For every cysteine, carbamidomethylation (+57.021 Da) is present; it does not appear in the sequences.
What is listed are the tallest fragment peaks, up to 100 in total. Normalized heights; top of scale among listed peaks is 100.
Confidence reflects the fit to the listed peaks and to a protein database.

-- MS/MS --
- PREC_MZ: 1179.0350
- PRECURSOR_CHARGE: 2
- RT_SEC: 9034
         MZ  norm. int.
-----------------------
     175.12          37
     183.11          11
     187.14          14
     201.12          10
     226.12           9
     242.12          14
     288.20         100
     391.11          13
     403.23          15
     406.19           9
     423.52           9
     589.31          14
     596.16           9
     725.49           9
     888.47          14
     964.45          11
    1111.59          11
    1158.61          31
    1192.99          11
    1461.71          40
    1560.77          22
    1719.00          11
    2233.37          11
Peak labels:
| m/z | ion |
|---|---|
| 175.12 | y1 |
| 183.11 | internal-TV-H2O |
| 201.12 | internal-TV |
| 242.12 | b3-H2O |
| 288.20 | y2 |
| 403.23 | y3 |
| 589.31 | y4 |
| 888.47 | y6 |
| 1158.61 | y9 |
| 1461.71 | y12 |
| 1560.77 | y13 |
Interpretation: TGTECM(+15.99)TVSTDGNVLWWDLR
Est. probability: 90%
Other candidates: n/a
Modifications: oxidation on M6
Chemical formula: C100H153N27O35S2
Calculated monoisotopic mass: 2356.0464 Da
Bond coverage: 8 of 19
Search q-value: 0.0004
Measured neutral mass: 2356.055 Da
Stretches of unproven order: T1-T7, S9-D11, G12-V14, L15-W16

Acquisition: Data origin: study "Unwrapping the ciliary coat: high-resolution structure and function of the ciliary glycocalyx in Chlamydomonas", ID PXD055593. Sample organism: Chlamydomonas reinhardtii. The study characterises the ciliary glycocalyx of Chlamydomonas reinhardtii, whose main component is the mucin-like glycoprotein FMG1B, using cryo-EM, cryo-ET and proteomics, and compares wild type with fmg1b and fmg1a-fmg1b mutants. The runs deposited here are in-source CID LC-MS/MS analyses of isolated cilia from the wild-type strain, used to identify N-glycosites of FMG1B. Sample conditions: strain: M32; genotype: wild type; material: isolated cilia. The digesting enzyme was trypsin. Spectra were recorded on Q Exactive HF using HCD fragmentation.